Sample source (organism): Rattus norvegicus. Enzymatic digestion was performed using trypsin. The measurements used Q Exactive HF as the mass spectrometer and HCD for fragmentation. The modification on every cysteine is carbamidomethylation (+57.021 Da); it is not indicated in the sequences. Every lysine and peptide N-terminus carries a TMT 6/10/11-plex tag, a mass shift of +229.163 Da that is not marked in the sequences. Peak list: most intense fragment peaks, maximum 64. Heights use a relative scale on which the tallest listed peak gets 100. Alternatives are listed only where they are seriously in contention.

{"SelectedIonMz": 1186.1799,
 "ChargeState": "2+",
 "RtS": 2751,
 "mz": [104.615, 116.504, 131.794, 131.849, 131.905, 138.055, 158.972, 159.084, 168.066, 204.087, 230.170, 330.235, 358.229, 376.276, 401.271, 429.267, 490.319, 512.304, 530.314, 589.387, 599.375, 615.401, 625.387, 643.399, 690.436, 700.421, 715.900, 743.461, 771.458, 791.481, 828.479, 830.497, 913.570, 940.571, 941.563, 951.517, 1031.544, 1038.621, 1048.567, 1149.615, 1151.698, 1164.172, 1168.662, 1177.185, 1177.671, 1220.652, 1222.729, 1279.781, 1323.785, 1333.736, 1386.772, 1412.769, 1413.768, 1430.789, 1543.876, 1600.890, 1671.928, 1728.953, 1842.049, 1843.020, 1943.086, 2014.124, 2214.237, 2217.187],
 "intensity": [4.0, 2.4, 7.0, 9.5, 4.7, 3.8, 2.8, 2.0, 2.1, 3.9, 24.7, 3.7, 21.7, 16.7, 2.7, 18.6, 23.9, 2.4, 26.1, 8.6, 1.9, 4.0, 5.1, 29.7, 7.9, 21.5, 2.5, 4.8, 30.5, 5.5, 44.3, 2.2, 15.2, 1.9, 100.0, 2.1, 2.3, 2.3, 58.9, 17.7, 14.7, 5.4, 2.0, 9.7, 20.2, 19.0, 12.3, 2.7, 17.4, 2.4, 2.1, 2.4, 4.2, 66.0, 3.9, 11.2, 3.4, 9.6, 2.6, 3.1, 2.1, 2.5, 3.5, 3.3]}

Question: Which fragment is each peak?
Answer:
| m/z | ion |
|---|---|
| 376.276 | y1 |
| 490.319 | y2 |
| 589.387 | y3 |
| 690.436 | y4 |
| 791.481 | y5 |
| 951.517 | y6 |
| 1048.567 | y7 |
| 1149.615 | y8 |
| 1220.652 | y9 |
| 1333.736 | y10 |
| 1430.789 | y11 |
| 715.900 | y11++ |
| 1543.876 | y12 |
| 1600.890 | y13 |
| 1671.928 | y14 |
| 1728.953 | y15 |
| 1842.049 | y16 |
| 1943.086 | y17 |
| 2014.124 | y18 |
| 358.229 | b1 |
| 429.267 | b2 |
| 530.314 | b3 |
| 643.399 | b4 |
| 700.421 | b5 |
| 771.458 | b6 |
| 828.479 | b7 |
| 941.563 | b8 |
| 1038.621 | b9 |
| 1151.698 | b10 |
| 1222.729 | b11 |
| 1323.785 | b12 |
| 1031.544 | y7-NH3 |
| 1412.769 | y11-H2O |
| 1413.768 | y11-NH3 |
| 512.304 | b3-H2O |
| 625.387 | b4-H2O |
| 330.235 | a1 |
| 401.271 | a2 |
| 615.401 | a4 |
| 743.461 | a6 |
| 913.570 | a8 |
| 1177.671 | parent-NH3++ |
| 230.170 | intact tag |

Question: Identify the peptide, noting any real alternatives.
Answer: QATLGAGLPIATPCTTVNK (almost certain)

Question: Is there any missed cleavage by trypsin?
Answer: Zero missed sites.

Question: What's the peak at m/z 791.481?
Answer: The peak at m/z 791.481 is the ion y5, which here means the last 5 residues (TTVNK), charge 1+.